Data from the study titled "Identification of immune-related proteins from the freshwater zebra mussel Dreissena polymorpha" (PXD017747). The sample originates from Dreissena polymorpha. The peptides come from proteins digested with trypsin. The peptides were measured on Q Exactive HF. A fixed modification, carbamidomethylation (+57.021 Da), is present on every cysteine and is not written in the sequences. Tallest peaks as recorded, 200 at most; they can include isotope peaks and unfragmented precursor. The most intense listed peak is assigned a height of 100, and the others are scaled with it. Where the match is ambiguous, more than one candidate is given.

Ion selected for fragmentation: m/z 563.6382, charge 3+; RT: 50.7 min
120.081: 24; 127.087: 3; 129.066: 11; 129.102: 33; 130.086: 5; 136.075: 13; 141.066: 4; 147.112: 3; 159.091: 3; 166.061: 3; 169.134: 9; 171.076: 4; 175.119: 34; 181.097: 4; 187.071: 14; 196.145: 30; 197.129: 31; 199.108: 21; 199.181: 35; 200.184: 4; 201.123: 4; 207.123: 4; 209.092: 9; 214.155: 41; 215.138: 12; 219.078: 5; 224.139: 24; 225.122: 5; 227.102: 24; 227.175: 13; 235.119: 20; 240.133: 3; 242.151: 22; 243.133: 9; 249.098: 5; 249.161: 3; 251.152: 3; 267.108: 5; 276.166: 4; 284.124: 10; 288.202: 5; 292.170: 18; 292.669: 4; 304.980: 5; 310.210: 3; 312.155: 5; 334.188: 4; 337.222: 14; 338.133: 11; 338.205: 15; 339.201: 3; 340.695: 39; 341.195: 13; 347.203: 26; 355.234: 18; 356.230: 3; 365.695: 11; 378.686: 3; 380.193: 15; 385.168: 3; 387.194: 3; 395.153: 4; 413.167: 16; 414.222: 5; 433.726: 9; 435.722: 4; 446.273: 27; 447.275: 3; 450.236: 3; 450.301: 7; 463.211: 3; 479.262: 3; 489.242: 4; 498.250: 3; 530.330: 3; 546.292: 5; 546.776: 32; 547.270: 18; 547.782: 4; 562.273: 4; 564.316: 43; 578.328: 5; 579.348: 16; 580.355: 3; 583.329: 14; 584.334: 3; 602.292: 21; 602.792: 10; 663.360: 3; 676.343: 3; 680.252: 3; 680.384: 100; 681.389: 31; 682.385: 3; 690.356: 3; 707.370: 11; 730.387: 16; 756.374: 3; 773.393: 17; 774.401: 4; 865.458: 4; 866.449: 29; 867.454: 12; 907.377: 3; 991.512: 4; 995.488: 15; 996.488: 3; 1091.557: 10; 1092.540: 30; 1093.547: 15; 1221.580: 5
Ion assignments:
175.119 y(1) +R
276.166 y(2) +T
347.203 y(3) +A
446.273 y(4) +V
583.329 y(5) +H
292.170 y(5) 2+
680.384 y(6) +P
340.695 y(6) 2+
866.449 y(8) +GQ(deam)
433.726 y(8) 2+
995.488 y(9) +E
498.250 y(9) 2+
1092.540 y(10) +P
546.776 y(10) 2+
1221.580 y(11) +E
242.151 b(2) +QL
355.234 b(3) +L
707.370 b(13) 2+
663.360 y(6)-NH3
489.242 y(9)-H2O 2+
602.292 y(11)-H2O 2+
224.139 b(2)-H2O
225.122 b(2)-NH3
337.222 b(3)-H2O
338.205 b(3)-NH3
450.301 b(4)-H2O
579.348 b(5)-H2O
991.512 b(9)-H2O
214.155 a(2)
187.071 int(EG)
199.108 int(EP-CO)
199.181 int(LL-CO)
207.123 int(PH-CO)
209.092 int(EP-H2O)
215.138 int(IE-CO)
227.102 int(EP)
227.175 int(LL)
235.119 int(PH)
243.133 int(IE)
284.124 int(PEG)
334.188 int(PHV)
413.167 int(EPEG)
200.184 int(LL-CO) isotope
292.669 y(5) 2+ isotope
341.195 y(6) 2+ isotope
447.275 y(4) isotope
580.355 b(5)-H2O isotope
584.334 y(5) isotope
602.792 y(11)-H2O 2+ isotope
681.389 y(6) isotope
867.454 y(8) isotope
996.488 y(9) isotope
1093.547 y(10) isotope
Best hit: QLLIEPEGQ(deam)PHVATR
Assignment confidence: 98%
Elemental formula: C74H121N21O24 | Precursor mass error: +2.0 ppm | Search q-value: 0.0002 | Order taken from the database: Q1-L2, G8-Q9